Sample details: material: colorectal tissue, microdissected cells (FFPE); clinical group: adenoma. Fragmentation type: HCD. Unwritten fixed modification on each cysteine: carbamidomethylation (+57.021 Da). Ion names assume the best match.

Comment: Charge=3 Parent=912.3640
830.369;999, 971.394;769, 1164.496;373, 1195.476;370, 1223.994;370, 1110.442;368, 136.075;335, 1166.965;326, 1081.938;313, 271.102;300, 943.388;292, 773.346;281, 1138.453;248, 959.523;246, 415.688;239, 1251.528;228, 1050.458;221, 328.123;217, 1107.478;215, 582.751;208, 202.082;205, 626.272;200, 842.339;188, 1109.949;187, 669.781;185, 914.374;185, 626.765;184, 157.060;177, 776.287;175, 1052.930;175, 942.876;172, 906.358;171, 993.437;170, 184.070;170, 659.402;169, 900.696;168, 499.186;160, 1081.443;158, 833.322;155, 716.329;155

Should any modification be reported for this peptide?
Nope.

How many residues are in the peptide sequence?
Number of residues: 36.

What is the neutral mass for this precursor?
It comes to 2734.070 Da, via (m/z − 1.00728) × 3.

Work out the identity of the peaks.
830.369 (y10), 971.394 (y25++), 1164.496 (y14), 1195.476 (y31++), 1223.994 (y32++), 1110.442 (y28++ iso1), 136.075 (imm. Y), 1166.965 (y30++), 1081.938 (y27++ iso1), 271.102 (b4-H2O), 773.346 (y9), 1138.453 (y29++), 415.688 (y10++), 1251.528 (y15), 1050.458 (y12), 328.123 (b5-H2O), 1107.478 (y13), 582.751 (y14++), 202.082 (b3), 626.272 (y15++), 842.339 (y21++), 1109.949 (y28++), 669.781 (y16++), 914.374 (y23++), 776.287 (b11-H2O), 1052.930 (y26++), 942.876 (y24++), 906.358 (precursor-H2O+++), 993.437 (y11), 184.070 (b3-H2O), 499.186 (b8-H2O), 1081.443 (y27++), 833.322 (b12-H2O), 716.329 (y8)

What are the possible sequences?
GGSSGGGGGGYGGGSSGGGSSSGGGYGGGSSSGGHK (prob. 99%)

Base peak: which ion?
Identity of m/z 830.369: y10 - the last 10 residues (GGGSSSGGHK), charge 1+.

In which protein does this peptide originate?
Keratin, type I cytoskeletal 10 (KRT10, P13645), residues 532 to 567.

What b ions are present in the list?
b3.

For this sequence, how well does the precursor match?
The calculated m/z equals 912.3685; accordingly, the error equals -4.9 ppm.